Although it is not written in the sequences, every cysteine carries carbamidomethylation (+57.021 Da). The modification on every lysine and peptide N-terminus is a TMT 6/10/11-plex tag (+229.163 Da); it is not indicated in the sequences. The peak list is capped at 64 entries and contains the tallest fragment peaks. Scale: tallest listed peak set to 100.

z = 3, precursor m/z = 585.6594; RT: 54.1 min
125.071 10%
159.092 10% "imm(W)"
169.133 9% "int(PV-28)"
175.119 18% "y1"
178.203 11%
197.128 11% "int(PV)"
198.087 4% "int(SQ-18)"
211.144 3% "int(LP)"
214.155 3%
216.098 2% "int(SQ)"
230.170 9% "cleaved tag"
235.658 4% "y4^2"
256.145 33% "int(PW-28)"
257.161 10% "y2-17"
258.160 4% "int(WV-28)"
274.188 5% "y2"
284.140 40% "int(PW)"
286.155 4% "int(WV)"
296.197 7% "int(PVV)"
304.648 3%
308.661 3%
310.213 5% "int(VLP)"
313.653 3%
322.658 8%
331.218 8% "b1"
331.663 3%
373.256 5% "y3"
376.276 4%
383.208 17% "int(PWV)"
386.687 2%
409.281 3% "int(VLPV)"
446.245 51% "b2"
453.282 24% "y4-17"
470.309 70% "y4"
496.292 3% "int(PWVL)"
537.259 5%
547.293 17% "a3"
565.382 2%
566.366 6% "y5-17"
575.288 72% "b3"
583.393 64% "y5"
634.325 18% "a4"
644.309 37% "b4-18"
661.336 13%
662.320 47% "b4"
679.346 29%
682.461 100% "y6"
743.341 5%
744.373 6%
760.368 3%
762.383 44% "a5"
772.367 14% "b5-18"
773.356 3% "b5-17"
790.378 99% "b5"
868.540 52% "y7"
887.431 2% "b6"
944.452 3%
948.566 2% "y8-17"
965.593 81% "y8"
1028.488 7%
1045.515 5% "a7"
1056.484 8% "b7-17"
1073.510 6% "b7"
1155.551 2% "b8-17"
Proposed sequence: TDESQPWVLPVVR - 0.99
Monoisotopic mass: 1753.9566 Da | Precursor mass error: -0.1 ppm | Cleavages seen: 12 of 12 | Taxon: Mus musculus | Neutral mass: 1753.956 Da | Order not shown by the fragments: none

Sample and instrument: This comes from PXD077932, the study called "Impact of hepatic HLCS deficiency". Sample species: Mus musculus. The sample: run type: fraction series; material: liver; genotype: Hlcs floxed; time: 24 h fasted; tmt mix: eGFP-injected control and iCre-injected Hlcs liver knockout; fraction: 2. Cleaved with trypsin. Data were collected with HCD fragmentation on Orbitrap Fusion Lumos.